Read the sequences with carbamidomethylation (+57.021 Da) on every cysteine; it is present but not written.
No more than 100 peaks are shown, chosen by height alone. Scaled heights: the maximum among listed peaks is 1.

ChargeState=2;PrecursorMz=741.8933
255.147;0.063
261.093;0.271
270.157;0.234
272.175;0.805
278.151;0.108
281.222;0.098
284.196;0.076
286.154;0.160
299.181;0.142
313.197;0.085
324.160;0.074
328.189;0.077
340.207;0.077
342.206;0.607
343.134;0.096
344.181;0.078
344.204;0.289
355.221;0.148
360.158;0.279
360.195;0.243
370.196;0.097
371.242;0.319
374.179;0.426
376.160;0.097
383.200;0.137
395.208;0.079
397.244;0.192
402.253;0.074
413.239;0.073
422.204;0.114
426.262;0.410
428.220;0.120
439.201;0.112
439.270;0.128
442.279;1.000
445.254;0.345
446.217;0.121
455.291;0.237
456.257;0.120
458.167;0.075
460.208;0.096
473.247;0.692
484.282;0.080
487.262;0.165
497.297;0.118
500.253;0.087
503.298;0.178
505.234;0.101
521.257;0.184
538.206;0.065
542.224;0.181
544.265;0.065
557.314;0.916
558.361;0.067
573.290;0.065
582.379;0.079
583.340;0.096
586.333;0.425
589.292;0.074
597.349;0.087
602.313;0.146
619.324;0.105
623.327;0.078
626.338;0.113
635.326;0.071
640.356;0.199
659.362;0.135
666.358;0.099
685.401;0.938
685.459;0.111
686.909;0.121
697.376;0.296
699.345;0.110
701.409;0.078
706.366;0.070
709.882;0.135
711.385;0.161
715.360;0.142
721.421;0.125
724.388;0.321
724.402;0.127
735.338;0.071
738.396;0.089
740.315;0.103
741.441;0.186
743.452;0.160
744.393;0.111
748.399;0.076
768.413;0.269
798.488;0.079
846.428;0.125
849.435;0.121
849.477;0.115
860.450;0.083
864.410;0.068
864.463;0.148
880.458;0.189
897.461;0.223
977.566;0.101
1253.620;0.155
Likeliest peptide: LIDMLEAGHTNLR
Estimated confidence: secure
Also possible: -
Mods: none
Calculated mass: 1481.7660 Da
Precursor error: +4.0 ppm
Share of listed intensity explained: 19%
Bond coverage: 8 of 12
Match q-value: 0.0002
Protein match: RNA helicase (LOC123445166, M0XA42)
Protein positions: 288-300
Observed mass: 1481.772 Da
Order not fixed by the main ion series: L1-D3, N11-R13
Annotated peaks: b4+ = 473.25, b3+ = 342.21, b5+ = 586.33, a4+ = 445.25, y6+ = 697.38, y7+ = 768.41, y8+ = 897.46, y5+ = 640.36, y4+ = 503.30, y5-NH3+ = 623.33, y3+ = 402.25, b11-H2O++ = 589.29

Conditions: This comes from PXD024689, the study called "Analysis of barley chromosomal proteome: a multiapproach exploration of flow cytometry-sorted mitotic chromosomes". The sample was taken from Hordeum vulgare. The study characterises the proteome of barley mitotic metaphase chromosomes purified by flow cytometric sorting, testing several nuclease-assisted protein extraction and peptide fractionation protocols. Enrichment of chromosomal proteins was assessed against the original root-tip homogenate and the chromosome-depleted fraction. Formaldehyde-fixed flow-sorted chromosomes were decrosslinked by heat, DNA digested by nuclease, proteins digested with trypsin in-gel or in-solution, peptides fractionated by SCX or reversed-phase microgradient, then nanoLC-MS/MS on a maXis UHR-Q-TOF, top-5 data-dependent CID. Conditions of this sample: strain: Morex. For digestion, trypsin was used. MS used: maXis.